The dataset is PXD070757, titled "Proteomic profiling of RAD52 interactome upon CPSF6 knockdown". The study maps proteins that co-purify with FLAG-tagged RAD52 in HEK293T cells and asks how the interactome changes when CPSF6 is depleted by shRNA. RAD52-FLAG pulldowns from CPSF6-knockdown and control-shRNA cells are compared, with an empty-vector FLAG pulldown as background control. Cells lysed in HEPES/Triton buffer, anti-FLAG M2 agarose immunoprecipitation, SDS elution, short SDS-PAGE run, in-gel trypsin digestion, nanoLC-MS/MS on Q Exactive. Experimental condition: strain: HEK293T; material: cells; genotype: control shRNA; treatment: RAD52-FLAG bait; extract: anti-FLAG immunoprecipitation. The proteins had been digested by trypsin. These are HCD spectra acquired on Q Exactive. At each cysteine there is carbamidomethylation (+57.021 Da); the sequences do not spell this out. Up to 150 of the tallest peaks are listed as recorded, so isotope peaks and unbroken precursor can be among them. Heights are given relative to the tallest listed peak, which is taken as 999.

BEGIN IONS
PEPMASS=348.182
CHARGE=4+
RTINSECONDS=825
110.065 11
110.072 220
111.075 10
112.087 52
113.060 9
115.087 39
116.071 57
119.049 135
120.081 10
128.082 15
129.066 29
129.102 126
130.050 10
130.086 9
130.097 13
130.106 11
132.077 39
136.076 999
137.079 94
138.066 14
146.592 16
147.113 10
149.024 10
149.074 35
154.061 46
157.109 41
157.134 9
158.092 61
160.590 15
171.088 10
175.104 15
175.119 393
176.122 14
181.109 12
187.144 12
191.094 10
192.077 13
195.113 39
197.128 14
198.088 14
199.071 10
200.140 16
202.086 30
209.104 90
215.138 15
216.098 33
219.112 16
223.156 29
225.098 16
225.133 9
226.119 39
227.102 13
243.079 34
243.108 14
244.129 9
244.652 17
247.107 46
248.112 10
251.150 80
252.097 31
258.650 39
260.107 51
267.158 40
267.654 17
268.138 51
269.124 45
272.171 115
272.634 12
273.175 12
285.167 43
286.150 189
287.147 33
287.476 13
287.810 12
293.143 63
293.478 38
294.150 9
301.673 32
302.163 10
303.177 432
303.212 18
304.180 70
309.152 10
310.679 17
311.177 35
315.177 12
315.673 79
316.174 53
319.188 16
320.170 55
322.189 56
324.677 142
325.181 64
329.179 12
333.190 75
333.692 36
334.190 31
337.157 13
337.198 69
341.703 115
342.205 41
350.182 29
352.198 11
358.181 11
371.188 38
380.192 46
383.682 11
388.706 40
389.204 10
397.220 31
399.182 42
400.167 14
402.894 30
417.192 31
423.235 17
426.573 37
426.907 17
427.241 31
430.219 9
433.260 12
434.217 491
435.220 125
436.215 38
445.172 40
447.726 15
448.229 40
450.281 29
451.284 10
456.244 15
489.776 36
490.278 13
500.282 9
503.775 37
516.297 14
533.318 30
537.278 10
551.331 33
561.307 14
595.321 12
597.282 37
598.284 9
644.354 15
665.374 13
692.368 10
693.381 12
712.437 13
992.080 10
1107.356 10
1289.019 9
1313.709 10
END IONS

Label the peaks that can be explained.
y1 (175.12) | y2 (303.18) | y3 (434.22) | y4 (597.28) | b2 (200.14) | b3 (337.20) | b4 (450.28) | b5 (551.33) | b6 (665.37) | b6(2+) (333.19) | b7(2+) (397.22) | y1-18 (157.11) | y1-17 (158.09) | y2-18 (285.17) | y2-17 (286.15) | y3-17 (417.19) | b3-18 (319.19) | b3-17 (320.17) | b3-17(2+) (160.59) | b4-17 (433.26) | b5-18 (533.32) | b5-17(2+) (267.65) | b6-17(2+) (324.68) | b7-17(2+) (388.71) | int. AH-28 (181.11) | int. LT-28 (187.14) | int. LT-18 (197.13) | int. TN-18 (198.09) | int. AH (209.10) | int. LT (215.14) | int. TN (216.10) | int. HL-28 (223.16) | int. NQ (243.11) | int. HL (251.15) | int. MQ (260.11) | int. AHL (322.19) | int. LTN (329.18) | int. HLT-18 (334.19) | int. HLT (352.20) | int. AHLT (423.24) | imm(H) (110.07) | imm(R-17) (112.09) | imm(Y) (136.08) | imm(H) M+1 (111.08) | imm(Y) M+1 (137.08) | y1 M+1 (176.12) | y2 M+1 (304.18) | b6-17(2+) M+1 (325.18) | b6(2+) M+1 (333.69) | b7-17(2+) M+1 (389.20) | y3 M+1 (435.22) | b4 M+1 (451.28) | y4 M+1 (598.28)

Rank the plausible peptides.
* KAHLTNQYMQR [99%]

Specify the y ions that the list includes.
y1, y2, y3 and y4.

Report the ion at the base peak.
The peak at m/z 136.076 is the ion imm(Y), which here means the immonium ion of tyrosine.